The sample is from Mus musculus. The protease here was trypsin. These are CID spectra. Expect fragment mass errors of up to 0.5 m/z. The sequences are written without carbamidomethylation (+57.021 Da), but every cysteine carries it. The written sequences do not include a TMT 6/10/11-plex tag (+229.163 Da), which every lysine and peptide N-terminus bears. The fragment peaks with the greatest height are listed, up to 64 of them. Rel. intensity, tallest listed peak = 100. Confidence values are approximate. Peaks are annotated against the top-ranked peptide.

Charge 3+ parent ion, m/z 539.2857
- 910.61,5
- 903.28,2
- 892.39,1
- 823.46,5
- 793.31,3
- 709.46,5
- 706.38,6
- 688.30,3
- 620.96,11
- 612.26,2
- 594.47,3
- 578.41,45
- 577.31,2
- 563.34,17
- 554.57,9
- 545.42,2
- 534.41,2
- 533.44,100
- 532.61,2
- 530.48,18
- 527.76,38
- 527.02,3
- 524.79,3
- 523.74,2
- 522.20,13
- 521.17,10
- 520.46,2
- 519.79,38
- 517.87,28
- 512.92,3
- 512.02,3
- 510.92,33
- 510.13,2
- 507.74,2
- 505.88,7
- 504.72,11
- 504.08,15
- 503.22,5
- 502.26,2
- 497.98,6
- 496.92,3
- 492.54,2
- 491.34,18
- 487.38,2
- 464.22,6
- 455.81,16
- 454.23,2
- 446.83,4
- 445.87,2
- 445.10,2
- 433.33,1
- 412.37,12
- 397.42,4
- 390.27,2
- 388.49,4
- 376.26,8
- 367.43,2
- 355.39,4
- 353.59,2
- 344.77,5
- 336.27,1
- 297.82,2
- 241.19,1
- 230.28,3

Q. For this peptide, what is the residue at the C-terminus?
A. K (lysine).

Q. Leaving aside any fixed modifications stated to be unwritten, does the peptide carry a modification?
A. No modification to report.

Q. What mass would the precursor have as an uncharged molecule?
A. It is 1614.835 Da, since (m/z − 1.00728) × 3 gives that value.

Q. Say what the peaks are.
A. 376.26 [y(1)], 491.34 [y(2)], 578.41 [y(3)], 706.38 [y(4)], 397.42 [y(5)++], 454.23 [y(6)++], 594.47 [b(3)], 709.46 [b(4)], 823.46 [b(5)], 412.37 [b(5)++], 910.61 [b(6)], 455.81 [b(6)++], 519.79 [b(7)++], 563.34 [b(8)++], 620.96 [b(9)++], 510.92 [b(7)-H2O++], 554.57 [b(8)-H2O++], 533.44 [prec-H2O+++]

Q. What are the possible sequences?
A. HNLDNSQSDK (near certain, 99%)

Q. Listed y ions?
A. y1, y2, y3, y4, y5 and y6.

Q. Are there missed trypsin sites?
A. None present.

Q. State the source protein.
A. MKIAA3013 protein (Scaf11, Q6ZPE9), residues 726 to 735.

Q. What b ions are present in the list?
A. b3, b4, b5, b6, b7, b8 and b9.